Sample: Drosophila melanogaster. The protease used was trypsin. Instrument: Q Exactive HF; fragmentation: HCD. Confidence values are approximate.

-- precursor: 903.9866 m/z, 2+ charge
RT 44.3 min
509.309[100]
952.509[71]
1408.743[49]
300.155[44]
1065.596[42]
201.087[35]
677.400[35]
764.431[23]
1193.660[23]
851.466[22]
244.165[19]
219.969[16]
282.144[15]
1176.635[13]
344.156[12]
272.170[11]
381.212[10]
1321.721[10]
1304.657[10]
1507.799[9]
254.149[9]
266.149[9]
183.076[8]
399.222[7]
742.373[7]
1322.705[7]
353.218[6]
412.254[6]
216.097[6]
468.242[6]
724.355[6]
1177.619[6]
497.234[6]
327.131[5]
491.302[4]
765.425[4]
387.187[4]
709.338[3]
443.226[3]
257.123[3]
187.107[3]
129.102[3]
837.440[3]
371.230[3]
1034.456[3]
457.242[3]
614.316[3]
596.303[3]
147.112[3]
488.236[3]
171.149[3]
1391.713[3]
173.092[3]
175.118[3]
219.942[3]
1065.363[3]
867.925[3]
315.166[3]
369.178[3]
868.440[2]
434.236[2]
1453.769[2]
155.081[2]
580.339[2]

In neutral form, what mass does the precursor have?
1805.959 Da, calculated as (m/z − 1.00728) × 2.

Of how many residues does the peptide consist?
18 residues long.

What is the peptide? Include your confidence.
EAVVSQQITSSPAPPAPK, 99%

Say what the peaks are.
y1 = 147.112 | y2 = 244.165 | y4 = 412.254 | y5 = 509.309 | y6 = 580.339 | y7 = 677.400 | y8 = 764.431 | y9 = 851.466 | y10 = 952.509 | y11 = 1065.596 | y12 = 1193.660 | y13 = 1321.721 | y14 = 1408.743 | y15 = 1507.799 | b2 = 201.087 | b3 = 300.155 | b4 = 399.222 | b6 = 614.316 | b7 = 742.373 | y1-H2O = 129.102 | y12-NH3 = 1176.635 | y14-NH3 = 1391.713 | b2-H2O = 183.076 | b3-H2O = 282.144 | b4-H2O = 381.212 | b5-H2O = 468.242 | b6-H2O = 596.303 | b7-H2O = 724.355 | b8-H2O = 837.440 | a2 = 173.092 | a4 = 371.230 | internal VS = 187.107 | internal SQ = 216.097 | internal QQ = 257.123 | internal PAP = 266.149 | internal VSQ = 315.166 | internal SQQ = 344.156 | internal VSQQ = 443.226 | internal SQQI = 457.242